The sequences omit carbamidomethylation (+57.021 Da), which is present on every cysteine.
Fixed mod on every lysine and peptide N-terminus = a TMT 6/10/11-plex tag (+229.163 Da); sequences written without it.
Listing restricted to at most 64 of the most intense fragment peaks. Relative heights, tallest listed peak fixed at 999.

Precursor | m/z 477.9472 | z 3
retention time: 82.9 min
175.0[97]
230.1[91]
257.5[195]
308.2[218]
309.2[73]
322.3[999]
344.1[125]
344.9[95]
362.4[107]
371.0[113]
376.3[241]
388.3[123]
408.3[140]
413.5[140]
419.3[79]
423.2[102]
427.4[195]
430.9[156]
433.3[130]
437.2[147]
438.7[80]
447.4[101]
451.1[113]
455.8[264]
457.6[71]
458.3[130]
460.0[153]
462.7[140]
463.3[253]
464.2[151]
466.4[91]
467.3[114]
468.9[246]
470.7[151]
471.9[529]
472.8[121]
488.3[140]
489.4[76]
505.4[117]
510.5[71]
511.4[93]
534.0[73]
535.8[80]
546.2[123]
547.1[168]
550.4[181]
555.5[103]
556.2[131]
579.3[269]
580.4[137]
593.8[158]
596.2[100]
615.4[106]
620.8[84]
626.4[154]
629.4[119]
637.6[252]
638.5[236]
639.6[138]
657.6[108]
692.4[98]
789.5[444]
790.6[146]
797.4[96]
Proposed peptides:
* RAGEPLGVTFR | 99%
Molecular formula: C61[13C]4H107N18[15N]O17 | Source protein: Protein PALS2 (PALS2, Q9NZW5) | Position in protein: 136-146 | Species: Homo sapiens
Explained peaks: 175.0 (y1); 322.3 (y2); 371.0 (b5 2+); 423.2 (y3); 427.4 (b6 2+); 455.8 (b7 2+); 460.0 (y8 2+); 471.9 (precursor-H2O 3+); 488.3 (y9 2+); 505.4 (b8 2+ or y4-NH3); 579.3 (y5); 580.4 (y5 13C); 629.4 (b10 2+); 692.4 (y6); 789.5 (y7); 790.6 (y7 13C)

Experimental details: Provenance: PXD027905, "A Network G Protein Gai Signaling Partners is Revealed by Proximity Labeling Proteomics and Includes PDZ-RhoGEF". This sample is of Homo sapiens origin. Proteins were cut into peptides with trypsin. The instrument in this experiment was Orbitrap Fusion; ions were fragmented by CID. Fragment m/z values are accurate only to about 0.5.